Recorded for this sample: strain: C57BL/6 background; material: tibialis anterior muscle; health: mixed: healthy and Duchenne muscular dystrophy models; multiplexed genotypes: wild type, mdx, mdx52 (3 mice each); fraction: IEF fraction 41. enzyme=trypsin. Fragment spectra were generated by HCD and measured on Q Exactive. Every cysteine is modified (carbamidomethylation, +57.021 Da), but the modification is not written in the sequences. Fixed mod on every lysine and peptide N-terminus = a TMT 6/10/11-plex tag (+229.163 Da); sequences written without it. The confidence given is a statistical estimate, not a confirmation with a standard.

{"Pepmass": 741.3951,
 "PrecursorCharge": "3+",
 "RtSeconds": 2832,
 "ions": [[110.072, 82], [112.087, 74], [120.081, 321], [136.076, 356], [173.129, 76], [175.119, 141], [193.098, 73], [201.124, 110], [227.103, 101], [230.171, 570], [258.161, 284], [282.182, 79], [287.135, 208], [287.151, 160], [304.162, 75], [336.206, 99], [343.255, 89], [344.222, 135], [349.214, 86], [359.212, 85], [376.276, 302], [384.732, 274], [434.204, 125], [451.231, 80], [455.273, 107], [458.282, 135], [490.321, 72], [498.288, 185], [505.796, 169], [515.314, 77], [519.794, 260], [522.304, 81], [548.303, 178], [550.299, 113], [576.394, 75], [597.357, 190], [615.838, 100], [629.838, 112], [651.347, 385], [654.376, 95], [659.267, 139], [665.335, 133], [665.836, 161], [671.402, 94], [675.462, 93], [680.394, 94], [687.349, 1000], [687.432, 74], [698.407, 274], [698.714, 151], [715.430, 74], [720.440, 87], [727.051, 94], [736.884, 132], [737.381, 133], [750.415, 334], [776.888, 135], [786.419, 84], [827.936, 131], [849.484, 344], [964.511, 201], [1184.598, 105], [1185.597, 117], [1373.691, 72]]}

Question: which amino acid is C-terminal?
Glutamate, symbol E.

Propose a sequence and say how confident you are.
1. ERVTPPEGYDVVTVFRE - near certain

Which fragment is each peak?
304.16 -> y2; 451.23 -> y3; 550.30 -> y4; 651.35 -> y5; 750.42 -> y6; 849.48 -> y7; 964.51 -> y8; 1184.60 -> y10; 359.21 -> b1; 515.31 -> b2; 258.16 -> b2^2+; 715.43 -> b4; 455.27 -> b6^2+; 519.79 -> b7^2+; 548.30 -> b8^2+; 629.84 -> b9^2+; 1373.69 -> b10; 687.35 -> b10^2+; 736.88 -> b11^2+; 786.42 -> b12^2+; 287.14 -> y2-NH3; 434.20 -> y3-NH3; 498.29 -> b2-NH3; 597.36 -> b3-NH3; 698.41 -> b4-NH3; 349.21 -> b4-H2O^2+; 827.94 -> b13-H2O^2+; 687.43 -> a4; 173.13 -> VT-CO internal; 201.12 -> VT internal; 227.10 -> PE internal; 659.27 -> PPEGYD internal; 112.09 -> immonium R-NH3; 120.08 -> immonium F; 136.08 -> immonium Y; 230.17 -> intact tag; 737.38 -> b11^2+ isotope; 1185.60 -> y10 isotope

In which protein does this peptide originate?
PDZ and LIM domain protein 1 (Pdlim1, O70400), residues 311 to 327.

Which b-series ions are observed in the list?
b1, b2, b4, b6, b7, b8, b9, b10, b11 and b12.